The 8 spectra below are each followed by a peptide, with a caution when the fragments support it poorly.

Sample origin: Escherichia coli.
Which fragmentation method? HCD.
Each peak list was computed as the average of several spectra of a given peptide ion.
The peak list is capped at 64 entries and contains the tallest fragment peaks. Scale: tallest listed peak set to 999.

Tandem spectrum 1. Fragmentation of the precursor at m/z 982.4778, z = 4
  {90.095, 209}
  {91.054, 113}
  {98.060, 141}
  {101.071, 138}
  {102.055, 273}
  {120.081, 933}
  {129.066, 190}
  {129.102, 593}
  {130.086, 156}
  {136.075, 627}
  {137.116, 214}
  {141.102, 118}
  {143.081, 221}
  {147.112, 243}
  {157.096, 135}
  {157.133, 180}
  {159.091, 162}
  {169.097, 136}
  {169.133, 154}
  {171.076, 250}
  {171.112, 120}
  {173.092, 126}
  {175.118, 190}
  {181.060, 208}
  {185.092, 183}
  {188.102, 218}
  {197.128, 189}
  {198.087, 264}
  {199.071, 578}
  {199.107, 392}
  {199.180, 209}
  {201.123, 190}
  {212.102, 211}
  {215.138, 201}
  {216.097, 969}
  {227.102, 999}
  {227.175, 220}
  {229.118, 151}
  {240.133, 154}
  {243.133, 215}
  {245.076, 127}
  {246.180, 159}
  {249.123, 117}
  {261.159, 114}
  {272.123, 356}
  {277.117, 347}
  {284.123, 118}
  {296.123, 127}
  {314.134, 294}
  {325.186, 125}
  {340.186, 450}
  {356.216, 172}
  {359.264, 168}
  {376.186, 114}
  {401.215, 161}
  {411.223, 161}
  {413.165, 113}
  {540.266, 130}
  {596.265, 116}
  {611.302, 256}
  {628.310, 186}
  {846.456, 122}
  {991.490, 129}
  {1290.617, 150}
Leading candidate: NTSPEIAEAIFEVAGYDEKMAEKIWEEGSDEVLVK - low
Fragment assignments: y1 147.112, y2 246.180, y3 359.264, y8 846.456, y11 1290.617, b2 216.097, y1-H2O 129.102, y1-NH3 130.086, b2-H2O 198.087, b2-NH3 199.071, a2 188.102, AEA internal 272.123, SPE-H2O internal 296.123, SPE internal 314.134, PEI internal 340.186, FEV internal 376.186, PEIA internal 411.223, PEIAE internal 540.266, PEIAEA internal 611.302, immonium E 102.055, immonium F 120.081, immonium Y 136.075, immonium W 159.091

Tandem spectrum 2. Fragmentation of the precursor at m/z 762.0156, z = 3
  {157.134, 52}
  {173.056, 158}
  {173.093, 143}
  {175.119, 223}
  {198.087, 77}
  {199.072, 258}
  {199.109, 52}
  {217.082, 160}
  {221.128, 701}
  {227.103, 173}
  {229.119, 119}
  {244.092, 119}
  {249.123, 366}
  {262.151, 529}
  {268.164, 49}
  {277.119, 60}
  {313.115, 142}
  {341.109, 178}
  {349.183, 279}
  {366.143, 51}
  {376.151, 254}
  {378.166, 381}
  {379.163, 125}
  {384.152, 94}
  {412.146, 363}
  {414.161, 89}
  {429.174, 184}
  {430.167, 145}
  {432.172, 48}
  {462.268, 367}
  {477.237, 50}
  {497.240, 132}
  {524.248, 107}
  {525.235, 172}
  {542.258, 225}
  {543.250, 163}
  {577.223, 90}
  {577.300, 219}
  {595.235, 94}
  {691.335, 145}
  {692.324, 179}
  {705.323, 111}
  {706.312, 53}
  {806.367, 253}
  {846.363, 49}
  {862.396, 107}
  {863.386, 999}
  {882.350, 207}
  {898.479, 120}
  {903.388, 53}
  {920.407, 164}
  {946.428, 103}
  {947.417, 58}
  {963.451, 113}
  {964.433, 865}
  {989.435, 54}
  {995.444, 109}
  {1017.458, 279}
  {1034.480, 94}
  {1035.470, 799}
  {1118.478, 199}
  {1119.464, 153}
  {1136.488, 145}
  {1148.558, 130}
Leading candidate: N[+0.9840]GANAIYSGASEIATGNN[+0.9840]DLSSR - low; alternatively N[+0.9840]GANAIYSGASEIATGN[+0.9840]NDLSSR - very low
Same sequence; the site is what is uncertain.
Fragment assignments for the first candidate: y1 175.119, y2 262.151, y3 349.183, y4 462.268, y5 577.300, y6 692.324, y7 806.367, y8 863.386, y9 964.433, y10 1035.470, y11 1148.558, b2 173.056, b3 244.092, b5 429.174, b6 542.258, b7 705.323, b10 920.407, b12 1136.488, y8-NH3 846.363, y9-H2O 946.428, y9-NH3 947.417, y10-H2O 1017.458, b4-NH3 341.109, b5-NH3 412.146, b6-H2O 524.248, b6-NH3 525.235, b10-NH3 903.388, b11-H2O 989.435, b12-H2O 1118.478, b12-NH3 1119.464, AT internal 173.093, SE-H2O internal 199.072, SE internal 217.082, DL internal 229.119, YSGA internal 379.163

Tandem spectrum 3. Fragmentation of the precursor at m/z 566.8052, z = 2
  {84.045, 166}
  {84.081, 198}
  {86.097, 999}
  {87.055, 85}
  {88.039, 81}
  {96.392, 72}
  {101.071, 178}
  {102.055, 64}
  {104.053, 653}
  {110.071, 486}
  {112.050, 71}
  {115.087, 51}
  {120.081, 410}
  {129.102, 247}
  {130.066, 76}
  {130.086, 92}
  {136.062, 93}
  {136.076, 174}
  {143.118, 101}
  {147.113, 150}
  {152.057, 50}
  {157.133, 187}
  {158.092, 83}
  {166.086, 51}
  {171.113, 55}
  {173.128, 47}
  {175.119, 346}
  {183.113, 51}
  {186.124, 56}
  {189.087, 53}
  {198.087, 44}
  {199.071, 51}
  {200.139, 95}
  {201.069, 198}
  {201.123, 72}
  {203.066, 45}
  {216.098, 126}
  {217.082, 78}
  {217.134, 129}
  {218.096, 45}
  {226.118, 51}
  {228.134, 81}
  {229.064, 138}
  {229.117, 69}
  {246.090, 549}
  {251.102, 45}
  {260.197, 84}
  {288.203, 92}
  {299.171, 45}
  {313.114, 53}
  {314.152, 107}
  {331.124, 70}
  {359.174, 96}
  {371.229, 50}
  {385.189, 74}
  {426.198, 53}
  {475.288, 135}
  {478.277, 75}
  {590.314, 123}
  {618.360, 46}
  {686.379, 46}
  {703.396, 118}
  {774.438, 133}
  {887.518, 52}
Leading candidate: MNLAIDSQIK - very high
Fragment assignments: y1 147.113, y2 260.197, y4 475.288, y5 590.314, y6 703.396, y7 774.438, y8 887.518, b2 246.090, b3 359.174, y1-H2O 129.102, y1-NH3 130.086, y3-NH3 371.229, b2-NH3 229.064, a2 218.096, NLA internal 299.171, DSQ-H2O internal 313.114, DSQ internal 331.124, immonium Q-NH3 84.045, immonium K-NH3 84.081, immonium L/I 86.097, immonium N 87.055, immonium D 88.039, immonium Q 101.071, immonium M 104.053

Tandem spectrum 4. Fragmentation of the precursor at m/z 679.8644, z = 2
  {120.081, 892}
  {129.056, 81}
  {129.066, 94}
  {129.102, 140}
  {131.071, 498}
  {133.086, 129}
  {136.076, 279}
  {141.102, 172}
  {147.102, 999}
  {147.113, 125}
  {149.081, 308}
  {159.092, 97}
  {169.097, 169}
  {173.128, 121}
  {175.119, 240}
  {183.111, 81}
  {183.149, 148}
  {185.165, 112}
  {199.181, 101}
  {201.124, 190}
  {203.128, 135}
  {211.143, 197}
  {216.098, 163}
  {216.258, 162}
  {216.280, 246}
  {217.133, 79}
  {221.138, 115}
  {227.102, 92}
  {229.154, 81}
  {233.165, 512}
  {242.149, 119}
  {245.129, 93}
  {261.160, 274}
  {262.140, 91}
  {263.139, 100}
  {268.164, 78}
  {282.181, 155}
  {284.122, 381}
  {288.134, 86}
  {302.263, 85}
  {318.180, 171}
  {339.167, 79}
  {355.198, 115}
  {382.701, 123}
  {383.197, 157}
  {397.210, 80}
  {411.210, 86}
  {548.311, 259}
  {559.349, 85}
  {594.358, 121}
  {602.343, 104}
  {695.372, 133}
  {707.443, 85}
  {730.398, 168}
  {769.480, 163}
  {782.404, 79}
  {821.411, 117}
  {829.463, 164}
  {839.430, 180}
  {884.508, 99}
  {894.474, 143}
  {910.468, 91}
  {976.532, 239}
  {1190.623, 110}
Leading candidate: PADVFVQWLQR - very high
Fragment assignments: y1 175.119, y4 602.343, y5 730.398, y6 829.463, y7 976.532, y9 1190.623, b2 169.097, b3 284.122, b4 383.197, a2 141.102, a4 355.198, immonium F 120.081, immonium W 159.092

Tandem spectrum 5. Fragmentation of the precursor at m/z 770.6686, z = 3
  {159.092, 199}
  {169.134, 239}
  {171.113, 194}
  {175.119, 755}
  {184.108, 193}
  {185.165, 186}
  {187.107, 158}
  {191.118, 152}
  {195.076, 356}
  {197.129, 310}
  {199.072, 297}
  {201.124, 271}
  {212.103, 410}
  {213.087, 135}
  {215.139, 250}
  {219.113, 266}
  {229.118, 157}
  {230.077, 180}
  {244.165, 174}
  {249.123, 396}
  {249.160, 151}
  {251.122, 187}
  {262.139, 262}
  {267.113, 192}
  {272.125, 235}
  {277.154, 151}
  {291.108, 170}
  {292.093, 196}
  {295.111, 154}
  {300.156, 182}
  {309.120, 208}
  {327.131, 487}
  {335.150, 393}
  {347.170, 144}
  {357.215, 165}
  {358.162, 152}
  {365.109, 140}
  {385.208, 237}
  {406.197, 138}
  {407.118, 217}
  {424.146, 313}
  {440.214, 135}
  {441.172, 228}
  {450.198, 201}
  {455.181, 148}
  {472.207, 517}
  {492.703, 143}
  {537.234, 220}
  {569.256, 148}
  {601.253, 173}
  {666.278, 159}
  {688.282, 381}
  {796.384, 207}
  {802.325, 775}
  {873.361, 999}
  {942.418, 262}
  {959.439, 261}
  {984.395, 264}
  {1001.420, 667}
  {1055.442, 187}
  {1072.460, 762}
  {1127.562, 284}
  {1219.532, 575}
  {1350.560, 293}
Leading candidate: NPN[+0.9840]DIELYMFAQANSEHC[+57.0215]R - low; alternatively N[+0.9840]PNDIELYMFAQANSEHC[+57.0215]R - low
Same sequence; the site is what is uncertain.
Fragment assignments for the first candidate: y1 175.119, y2 335.150, y3 472.207, y4 601.253, y5 688.282, y6 802.325, y7 873.361, y8 1001.420, y9 1072.460, y10 1219.532, y11 1350.560, b2 212.103, b3 327.131, y3-NH3 455.181, y8-NH3 984.395, y8-NH3²⁺ 492.703, y9-NH3 1055.442, b2-NH3 195.076, b3-H2O 309.120, b4-H2O 424.146, b5-H2O 537.234, b6-H2O 666.278, b8-H2O 942.418, a2 184.108, FA-CO internal 191.118, DI-CO internal 201.124, PN[+0.9840] internal 213.087, FA internal 219.113, DI internal 229.118, LY-CO internal 249.160, EH internal 267.113, LY internal 277.154, YM internal 295.111, FAQ internal 347.170, DIE internal 358.162, ELY internal 406.197

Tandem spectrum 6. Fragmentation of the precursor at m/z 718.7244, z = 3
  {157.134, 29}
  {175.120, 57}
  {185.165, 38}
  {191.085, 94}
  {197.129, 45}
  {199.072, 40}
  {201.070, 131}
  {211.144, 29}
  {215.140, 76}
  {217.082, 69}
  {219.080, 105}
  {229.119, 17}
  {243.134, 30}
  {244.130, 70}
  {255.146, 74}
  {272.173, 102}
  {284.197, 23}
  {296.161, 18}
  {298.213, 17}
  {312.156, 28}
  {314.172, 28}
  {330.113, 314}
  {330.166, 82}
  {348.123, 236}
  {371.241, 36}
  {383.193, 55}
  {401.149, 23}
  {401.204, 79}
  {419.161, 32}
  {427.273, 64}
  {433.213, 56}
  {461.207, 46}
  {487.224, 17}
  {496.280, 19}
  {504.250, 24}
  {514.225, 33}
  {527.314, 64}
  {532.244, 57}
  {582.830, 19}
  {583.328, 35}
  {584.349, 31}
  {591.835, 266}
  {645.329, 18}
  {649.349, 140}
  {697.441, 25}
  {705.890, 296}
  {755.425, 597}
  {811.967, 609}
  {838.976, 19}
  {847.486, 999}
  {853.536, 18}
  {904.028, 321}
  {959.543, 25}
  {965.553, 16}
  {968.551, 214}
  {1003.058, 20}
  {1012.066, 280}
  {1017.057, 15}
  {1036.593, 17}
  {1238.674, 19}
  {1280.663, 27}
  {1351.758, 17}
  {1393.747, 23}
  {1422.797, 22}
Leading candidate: MSEIAIVLDEAERLNVVPR - very high
Fragment assignments: y1 175.120, y2 272.173, y3 371.241, y5 584.349, y6 697.441, y7 853.536, y7²⁺ 427.273, y9²⁺ 527.314, y10²⁺ 591.835, y11²⁺ 649.349, y12²⁺ 705.890, y13²⁺ 755.425, y14²⁺ 811.967, y15²⁺ 847.486, y16²⁺ 904.028, y17²⁺ 968.551, y18²⁺ 1012.066, b2 219.080, b3 348.123, b4 461.207, b5 532.244, b6 645.329, y2-NH3 255.146, y8-NH3 965.553, y9-NH3 1036.593, y10-H2O²⁺ 582.830, y10-NH3²⁺ 583.328, y11-NH3 1280.663, y12-NH3 1393.747, y15-NH3²⁺ 838.976, y17-H2O²⁺ 959.543, y18-H2O²⁺ 1003.058, b2-H2O 201.070, b3-H2O 330.113, a2 191.085, a4 433.213, a5 504.250, VP internal 197.129, SE-H2O internal 199.072, EI-CO internal 215.140, SE internal 217.082, LD internal 229.119, EI internal 243.134, AIV internal 284.197, EIA-H2O internal 296.161, IAI internal 298.213, SEI-H2O internal 312.156, EIA internal 314.172, SEI internal 330.166, SEIA internal 401.204

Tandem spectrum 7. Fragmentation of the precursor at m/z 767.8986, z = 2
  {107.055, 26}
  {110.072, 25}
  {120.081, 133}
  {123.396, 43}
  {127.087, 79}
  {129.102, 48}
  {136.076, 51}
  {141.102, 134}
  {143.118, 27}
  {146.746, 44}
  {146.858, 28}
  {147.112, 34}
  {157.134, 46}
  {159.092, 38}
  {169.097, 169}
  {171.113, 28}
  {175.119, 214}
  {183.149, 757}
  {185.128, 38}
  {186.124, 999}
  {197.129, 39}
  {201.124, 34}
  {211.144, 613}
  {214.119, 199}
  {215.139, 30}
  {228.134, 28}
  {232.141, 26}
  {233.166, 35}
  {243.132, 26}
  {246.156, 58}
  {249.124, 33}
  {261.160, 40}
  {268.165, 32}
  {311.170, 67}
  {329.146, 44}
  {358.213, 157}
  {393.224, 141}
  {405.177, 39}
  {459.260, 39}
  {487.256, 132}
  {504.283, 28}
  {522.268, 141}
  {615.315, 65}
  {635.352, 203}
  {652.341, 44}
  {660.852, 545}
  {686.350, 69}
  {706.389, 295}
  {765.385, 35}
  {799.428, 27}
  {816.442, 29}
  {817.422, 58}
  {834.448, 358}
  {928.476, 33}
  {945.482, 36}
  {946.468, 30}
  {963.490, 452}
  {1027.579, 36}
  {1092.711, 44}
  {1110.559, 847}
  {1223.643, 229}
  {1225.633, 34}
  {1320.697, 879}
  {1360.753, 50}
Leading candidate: N[+0.9840]VPLFEQALEFAR - very high
Fragment assignments: y1 175.119, y2 246.156, y3 393.224, y4 522.268, y5 635.352, y6 706.389, y7 834.448, y8 963.490, y9 1110.559, y10 1223.643, y11 1320.697, y11²⁺ 660.852, y7-H2O 816.442, y7-NH3 817.422, y8-H2O 945.482, y8-NH3 946.468, y11-NH3²⁺ 652.341, AL-CO internal 157.134, PL-CO internal 183.149, AL internal 185.128, VP internal 197.129, PL internal 211.144, LE-CO internal 215.139, LF-CO internal 233.166, LE internal 243.132, LF internal 261.160, EQA internal 329.146, PLF internal 358.213, FEQ internal 405.177, PLFE internal 487.256, PLFEQ internal 615.315, PLFEQA internal 686.350, immonium F 120.081

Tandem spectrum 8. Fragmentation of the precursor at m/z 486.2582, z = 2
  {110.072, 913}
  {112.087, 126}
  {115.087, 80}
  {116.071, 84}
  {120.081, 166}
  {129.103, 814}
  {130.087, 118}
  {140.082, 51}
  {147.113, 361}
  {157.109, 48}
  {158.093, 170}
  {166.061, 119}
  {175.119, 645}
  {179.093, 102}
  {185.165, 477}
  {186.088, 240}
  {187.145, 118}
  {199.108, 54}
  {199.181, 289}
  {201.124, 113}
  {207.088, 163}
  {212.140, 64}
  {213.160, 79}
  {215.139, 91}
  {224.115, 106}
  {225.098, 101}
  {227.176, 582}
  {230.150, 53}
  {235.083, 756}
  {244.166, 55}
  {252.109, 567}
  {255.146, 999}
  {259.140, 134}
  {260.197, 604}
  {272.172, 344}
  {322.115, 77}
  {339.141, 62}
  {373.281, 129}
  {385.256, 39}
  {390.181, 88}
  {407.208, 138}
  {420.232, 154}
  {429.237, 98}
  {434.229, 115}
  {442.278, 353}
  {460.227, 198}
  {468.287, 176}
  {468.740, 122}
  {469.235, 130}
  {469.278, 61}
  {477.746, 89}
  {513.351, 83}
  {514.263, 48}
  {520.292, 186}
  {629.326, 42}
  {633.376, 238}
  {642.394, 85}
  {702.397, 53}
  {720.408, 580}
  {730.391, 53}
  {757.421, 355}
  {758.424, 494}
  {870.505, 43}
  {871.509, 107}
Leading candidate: NHSLIMTR - very high
Fragment assignments: y1 175.119, y3 407.208, y4 520.292, y5 633.376, y6 720.408, y7²⁺ 429.237, b2 252.109, b3 339.141, y1-H2O 157.109, y1-NH3 158.093, y2-NH3 259.140, y3-NH3 390.181, y6-H2O 702.397, y7-H2O²⁺ 420.232, b2-NH3 235.083, b3-NH3 322.115, a2 224.115, prec-NH3²⁺ 477.746, immonium H 110.072, immonium R-NH3 112.087